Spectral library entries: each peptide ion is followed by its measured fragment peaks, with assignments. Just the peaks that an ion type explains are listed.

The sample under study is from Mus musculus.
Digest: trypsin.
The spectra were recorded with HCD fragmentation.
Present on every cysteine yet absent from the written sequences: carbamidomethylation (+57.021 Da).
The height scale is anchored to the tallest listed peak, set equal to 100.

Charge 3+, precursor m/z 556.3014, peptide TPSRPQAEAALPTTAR
545.304|100 "y5+"
1009.506|23 "b10+"
175.119|23 "y1+"
469.738|22 "b9++"
273.155|21 "y5++"
434.219|15 "b8++"
658.390|13 "y6+"
734.896|12 "y14++"
448.251|12 "y4+"
783.424|10 "y15++"
800.461|10 "y8+"
505.259|9 "b10++"
938.468|8 "b9+"
171.113|8 "a2+"
867.430|8 "b8+"
729.427|7 "y7+"
426.198|7 "PQAE internal"
369.697|6 "b7++"
981.511|6 "a10+"
910.475|5 "a9+"
528.278|5 "y5-NH3+"
738.385|5 "b7+"
460.733|5 "b9-H2O++"
199.108|5 "b2+"
347.202|5 "y3+"
Conf.: confident

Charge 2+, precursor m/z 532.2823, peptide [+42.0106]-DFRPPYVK
147.113|100 "y1+"
130.086|59 "y1-NH3+"
129.102|58 "y1-H2O+"
453.763|48 "y7++"
818.382|45 "b6+"
84.081|36 "immonium K-NH3"
461.213|32 "b3+"
246.181|32 "y2+"
523.276|24 "precursor-H2O++"
603.348|19 "y5+"
889.458|19 "a7+"
558.266|19 "b4+"
917.451|17 "b7+"
790.387|16 "a6+"
120.081|14 "immonium F"
136.076|12 "immonium Y"
277.118|12 "a2+"
279.637|10 "b4++"
328.164|9 "b5++"
443.202|5 "b3-H2O+"
304.174|4 "FR internal"
228.170|4 "y2-H2O+"
130.050|4 "a1+"
409.694|4 "b6++"
506.295|3 "y4+"
112.087|3 "immonium R-NH3"
759.455|3 "y6+"
Conf.: fairly confident